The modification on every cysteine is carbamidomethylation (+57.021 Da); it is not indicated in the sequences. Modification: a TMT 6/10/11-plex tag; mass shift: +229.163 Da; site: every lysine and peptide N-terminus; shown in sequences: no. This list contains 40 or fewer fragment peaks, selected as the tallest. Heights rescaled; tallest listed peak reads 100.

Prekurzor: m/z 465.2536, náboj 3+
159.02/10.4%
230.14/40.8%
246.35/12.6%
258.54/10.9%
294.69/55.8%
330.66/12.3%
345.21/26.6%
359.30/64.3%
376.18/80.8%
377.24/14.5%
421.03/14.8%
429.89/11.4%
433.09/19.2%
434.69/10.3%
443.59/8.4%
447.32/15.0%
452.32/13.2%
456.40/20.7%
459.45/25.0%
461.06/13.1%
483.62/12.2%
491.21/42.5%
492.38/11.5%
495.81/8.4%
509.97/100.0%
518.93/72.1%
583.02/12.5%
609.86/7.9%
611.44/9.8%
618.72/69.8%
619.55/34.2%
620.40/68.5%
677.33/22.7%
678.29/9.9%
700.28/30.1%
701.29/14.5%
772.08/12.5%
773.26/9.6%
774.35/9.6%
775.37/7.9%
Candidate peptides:
* SRDEWDK | 0.98
Modifications: only the fixed ones
Elemental formula: C55[13C]8H98N14[15N]2O19
Calculated mass: 1392.7403 Da
Share of listed intensity explained: 46%
Bond coverage: 5 of 6
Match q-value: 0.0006
Fragment assignments:
mz,ion
509.97,b6++
376.18,y1
359.30,b4++
294.69,b3++
491.21,y2
459.45,prec-H2O+++
677.33,y3
377.24,y1 isotope
452.32,b5++ or y5-H2O++
461.06,y5++
246.35,y2++
492.38,y2 isotope
159.02,imm(W)
678.29,y3 isotope

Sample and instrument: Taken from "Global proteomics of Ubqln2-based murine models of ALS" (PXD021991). The study covers Homo sapiens and Mus musculus. The sample: material: hippocampus; tmt channels: Ubqln2 knockout and wild type littermates mixed; method: TMT10-plex SPS-MS3, Orbitrap Fusion; fraction: 11. Peptides were generated by digestion with trypsin. The method of fragmentation was CID. Fragment masses are of low resolution, good to about 0.5 m/z.